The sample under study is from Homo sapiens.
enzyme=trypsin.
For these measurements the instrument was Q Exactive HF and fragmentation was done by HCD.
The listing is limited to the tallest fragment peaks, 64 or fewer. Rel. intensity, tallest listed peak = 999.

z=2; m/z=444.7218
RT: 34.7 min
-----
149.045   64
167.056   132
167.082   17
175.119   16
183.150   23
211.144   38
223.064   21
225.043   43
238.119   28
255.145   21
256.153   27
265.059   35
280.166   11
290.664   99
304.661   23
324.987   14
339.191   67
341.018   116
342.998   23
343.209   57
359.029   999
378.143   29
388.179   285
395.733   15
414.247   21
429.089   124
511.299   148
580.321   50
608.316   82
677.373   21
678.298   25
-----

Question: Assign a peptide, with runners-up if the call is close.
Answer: LPS(ph)PAPAR (99%)

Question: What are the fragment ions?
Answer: y1 175.119 | y3 343.209 | y4 414.247 | y5 511.299 | y5²⁺ 256.153 | y6 678.298 | y7²⁺ 388.179 | b2 211.144 | b3 378.143 | y6-H3PO4 580.321 | y6-H3PO4²⁺ 290.664 | y7-H3PO4 677.373 | y7-H3PO4²⁺ 339.191 | b3-H3PO4 280.166 | a2 183.150 | prec-H3PO4²⁺ 395.733

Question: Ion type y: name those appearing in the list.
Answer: y1, y3, y4, y5, y6 and y7.

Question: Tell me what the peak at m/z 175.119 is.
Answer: The peak at m/z 175.119 belongs to y1, i.e. the last residue (R), charge 1+.

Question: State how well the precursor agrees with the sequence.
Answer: Taking 444.7206 as the calculated m/z, the error equals +2.7 ppm.